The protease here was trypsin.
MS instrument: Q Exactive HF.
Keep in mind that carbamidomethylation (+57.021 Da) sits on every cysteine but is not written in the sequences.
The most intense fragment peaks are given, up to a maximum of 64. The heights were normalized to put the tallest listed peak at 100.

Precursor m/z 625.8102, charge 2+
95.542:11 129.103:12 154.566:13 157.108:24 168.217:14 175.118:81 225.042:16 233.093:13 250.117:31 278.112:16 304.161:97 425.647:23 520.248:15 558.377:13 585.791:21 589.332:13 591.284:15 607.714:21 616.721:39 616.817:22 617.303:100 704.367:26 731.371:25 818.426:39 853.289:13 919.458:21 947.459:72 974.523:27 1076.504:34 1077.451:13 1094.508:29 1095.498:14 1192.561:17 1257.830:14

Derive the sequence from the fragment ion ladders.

The neutral mass of the precursor (m/z 625.8102, 2+) is 1249.606 Da.

Reading from the C-terminal end, the y series starts at water plus a proton (19.018):
y1 175.118: +156.100 = R
y2 304.161: +129.043 = E
y? 731.371: +427.210 = an unassigned stretch
y? 1094.508: +363.137 = an unassigned stretch
Beyond the last y ion, up to the whole peptide (MH+): 156.11 = R

b ladder, starting at 1.007 for a proton, read from the N-terminus:
b? 520.248: +519.241 = an unassigned stretch
b? 591.284: +71.036 = A
b? 704.367: +113.083 = L/I
b? 818.426: +114.059 = N
b? 947.459: +129.033 = E
b? 1076.504: +129.045 = E
Remainder from the last b ion to MH+ minus water: 156.10 = R

These steps get as far as R[gap 363.137]ALNEER, leaving the gaps open. L = Leu or Ile.

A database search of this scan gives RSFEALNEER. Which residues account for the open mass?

Gap 363.137 -> SFE (363.143)
The peptide's calculated mass is 1249.605 Da.

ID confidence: high, 99%
Annotation: 157.108: y1-H2O; 175.118: y1; 304.161: y2; 520.248: b4; 591.284: b5; 617.303: parent-NH3²⁺; 704.367: b6; 731.371: y6; 818.426: b7; 919.458: a8; 947.459: b8; 1076.504: b9; 1094.508: y9